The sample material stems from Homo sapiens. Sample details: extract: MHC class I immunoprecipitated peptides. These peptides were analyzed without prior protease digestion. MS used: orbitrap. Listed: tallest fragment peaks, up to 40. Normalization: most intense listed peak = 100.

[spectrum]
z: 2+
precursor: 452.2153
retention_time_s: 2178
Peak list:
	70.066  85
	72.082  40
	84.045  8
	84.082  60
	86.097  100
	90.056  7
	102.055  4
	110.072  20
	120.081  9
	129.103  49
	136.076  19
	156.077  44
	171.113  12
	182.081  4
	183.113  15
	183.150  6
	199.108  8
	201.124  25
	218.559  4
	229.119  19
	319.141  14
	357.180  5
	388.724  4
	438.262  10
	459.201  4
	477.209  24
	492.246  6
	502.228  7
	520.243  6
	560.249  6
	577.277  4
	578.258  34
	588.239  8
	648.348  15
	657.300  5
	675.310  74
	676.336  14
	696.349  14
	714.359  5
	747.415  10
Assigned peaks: y1 +H at 156.077, y2 +Y at 319.141, y4 +GT at 477.209, y5 +T at 578.258, y6 +P at 675.310, b2 +ID at 229.119, y4-H2O at 459.201, y5-H2O at 560.249, y6-H2O at 657.300, a2 at 201.124, int(PT-CO) at 171.113, int(PT) at 199.108, int(PTGT) at 357.180, int(PTGTY) at 520.243, immonium P at 70.066, immonium L/I at 86.097, immonium H at 110.072, immonium Y at 136.076
Best candidate: IDPTGTYH
Confidence: 99%
PTMs: none; Calculated monoisotopic mass: 902.4134 Da; Matched intensity: 63%; Cleavages seen: 5 of 7; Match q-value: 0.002; Measured neutral mass: 902.416 Da; Order taken from the database: I1-D2, G5-T6